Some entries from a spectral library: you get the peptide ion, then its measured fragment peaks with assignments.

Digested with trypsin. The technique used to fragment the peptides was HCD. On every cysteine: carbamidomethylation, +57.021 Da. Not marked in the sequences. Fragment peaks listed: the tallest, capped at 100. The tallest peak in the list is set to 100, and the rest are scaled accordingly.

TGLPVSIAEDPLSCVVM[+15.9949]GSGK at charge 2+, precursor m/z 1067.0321
147.112 [2.97] = y1,
159.076 [6.83] = b2,
169.134 [48.17] = int(PV-CO),
173.128 [3.35] = int(SI-CO),
197.128 [33.54] = int(PV),
201.123 [6.38] = int(SI),
204.134 [9.69] = y2,
211.144 [2.99] = int(LP),
254.150 [3.28] = b3-H2O,
266.149 [34.62] = int(PVS-H2O),
268.165 [7.37] = int(GLP),
272.160 [20.90] = b3,
284.160 [43.55] = int(PVS),
291.165 [3.67] = y3,
298.175 [3.43] = int(PLS),
316.113 [6.44] = int(AED),
323.172 [8.41],
326.206 [3.38],
341.182 [14.12],
341.219 [6.90] = a4,
348.187 [26.05] = y4,
351.239 [6.18],
355.197 [16.35],
369.213 [14.79] = b4,
369.252 [10.53],
379.233 [25.61],
397.245 [18.44] = int(LPVS),
426.272 [3.16],
431.225 [16.66] = y5-CH4SO,
440.288 [23.77] = a5,
450.273 [8.92] = b5-H2O,
454.267 [16.92],
468.282 [25.32] = b5,
477.216 [3.52] = y5-H2O,
495.222 [32.42] = y5,
509.312 [3.12],
516.232 [4.04],
527.321 [9.08] = a6,
530.291 [12.43] = y6-CH4SO,
537.301 [12.56] = b6-H2O,
551.317 [6.46],
555.313 [17.08] = b6,
557.279 [6.65],
594.291 [26.20] = y6,
597.326 [12.35] = int(PVSIAE),
608.337 [2.89],
622.386 [7.09],
629.365 [6.32] = y7-CH4SO,
640.404 [10.81] = a7,
650.384 [14.23] = b7-H2O,
656.342 [6.98] = int(PLSCVV),
658.267 [2.96],
668.401 [8.53] = b7,
693.360 [11.18] = y7,
694.347 [9.16],
712.349 [34.64],
739.423 [2.94],
771.368 [6.41],
789.394 [7.74] = y8-CH4SO,
853.394 [14.62] = y8,
872.390 [6.91],
876.418 [13.98] = y9-CH4SO,
877.435 [3.17],
899.462 [3.35],
899.959 [8.39],
922.470 [9.05],
922.943 [3.38] = y18-NH3^2+,
931.452 [16.97] = y18^2+,
931.958 [27.34] = y18^2+ isotope,
940.416 [25.34] = y9,
971.450 [7.45],
983.505 [2.99] = b10,
1086.555 [44.53] = y11-CH4SO,
1132.543 [3.88] = y11-H2O,
1150.558 [100.00] = y11,
1201.596 [16.47],
1202.584 [12.63],
1265.585 [34.62] = y12,
1330.642 [13.28],
1331.626 [13.15],
1368.650 [3.01],
1377.627 [3.61],
1394.629 [34.40] = y13,
1395.635 [35.30] = y13 isotope,
1401.661 [36.21] = y14-CH4SO,
1447.682 [6.43],
1465.667 [69.78] = y14,
1514.746 [8.98] = y15-CH4SO,
1515.771 [6.22],
1578.746 [16.58] = y15,
1580.730 [11.82],
1601.786 [21.39] = y16-CH4SO,
1665.786 [31.76] = y16,
1764.856 [6.93] = y17,
1765.838 [12.18],
1797.909 [2.91] = y18-CH4SO,
1798.901 [6.25],
1799.873 [3.22],
1861.885 [5.99] = y18,
1862.894 [8.47] = y18 isotope
Probability: 99%

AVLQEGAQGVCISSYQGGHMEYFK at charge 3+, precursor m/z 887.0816
143.118 [72.80] = a2,
143.127 [7.09],
147.112 [12.47] = y1,
171.113 [87.99] = b2,
171.124 [7.29],
175.853 [9.46],
181.871 [8.20],
200.102 [10.06] = int(AQ),
204.134 [9.85],
227.176 [11.60],
233.063 [10.06],
242.150 [75.12] = int(LQ),
246.128 [13.12],
257.125 [11.41] = int(GAQ),
258.108 [23.22] = int(QE),
275.999 [9.77],
284.196 [23.04] = b3,
286.104 [18.07],
294.182 [21.48] = y2,
298.103 [13.48],
304.114 [14.94],
317.128 [15.85] = int(GVC),
340.150 [18.33],
368.158 [13.30],
415.189 [14.36],
433.158 [12.62],
457.248 [18.92] = y3,
528.269 [17.84],
578.237 [22.91],
584.318 [19.66],
596.220 [18.75],
627.334 [23.42],
707.286 [27.33],
717.319 [27.41] = y5,
820.368 [68.27],
836.895 [14.92],
847.944 [52.70],
848.400 [15.99],
854.398 [51.48] = y6,
919.439 [52.26],
929.514 [26.73],
968.430 [98.20] = y8,
1047.505 [21.48],
1060.471 [19.23],
1079.460 [19.45] = y9-NH3,
1096.503 [50.55] = y9,
1124.499 [27.73] = y20^2+,
1178.530 [55.63],
1260.595 [21.36],
1273.665 [21.87],
1274.657 [22.07],
1306.061 [19.63],
1346.583 [65.26] = y11,
1433.613 [100.00] = y12,
1546.729 [21.17] = y13,
1547.682 [39.70],
1706.738 [43.42] = y14,
1707.741 [55.71] = y14 isotope,
1863.810 [26.86]
Probability: 99%

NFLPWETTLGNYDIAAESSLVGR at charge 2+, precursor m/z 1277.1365
141.350 [2.15],
159.092 [4.15] = imm W,
161.293 [2.02],
161.304 [2.72],
173.419 [1.91],
175.087 [3.82],
175.119 [5.52] = y1,
210.664 [1.98],
217.098 [3.35],
226.735 [2.51],
232.140 [19.96] = y2,
233.165 [2.37],
234.123 [29.25] = a2,
245.868 [2.27],
256.145 [21.80] = int(PW-CO),
262.119 [34.20] = b2,
284.139 [30.15] = int(PW),
331.210 [3.53] = y3,
357.192 [11.23] = b3-H2O,
375.202 [39.77] = b3,
409.220 [4.33],
413.182 [37.74] = int(PWE),
444.294 [3.85] = y4,
496.219 [13.40],
514.233 [11.77] = int(PWET),
516.260 [3.39],
579.256 [5.93],
597.269 [10.33],
615.280 [4.43] = int(PWETT),
618.355 [29.88] = y6,
623.344 [3.21],
710.352 [6.56],
728.364 [10.97] = int(PWETTL),
747.395 [9.40] = y7,
749.376 [3.14],
818.441 [18.42] = y8,
876.404 [3.99],
889.473 [36.33] = y9,
947.425 [3.53],
1002.561 [25.56] = y10,
1026.562 [5.73],
1059.502 [4.01],
1081.536 [11.29] = y20-NH3^2+,
1090.031 [13.78] = y20^2+,
1090.538 [25.61] = y20^2+ isotope,
1117.589 [19.40] = y11,
1211.633 [4.39],
1280.648 [15.09] = y12,
1281.658 [15.56] = y12 isotope,
1367.629 [4.50],
1394.685 [19.96] = y13,
1451.716 [100.00] = y14,
1564.782 [30.91] = y15,
1566.817 [10.87],
1665.859 [25.07] = y16,
1666.853 [28.39] = y16 isotope,
1667.836 [15.12],
1766.898 [37.01] = y17,
1863.905 [5.17],
1895.937 [21.91] = y18,
2082.001 [4.64] = y19,
2083.016 [10.12] = y19 isotope,
2162.080 [5.03],
2179.069 [42.92] = y20,
2180.070 [63.53] = y20 isotope
Probability: 99%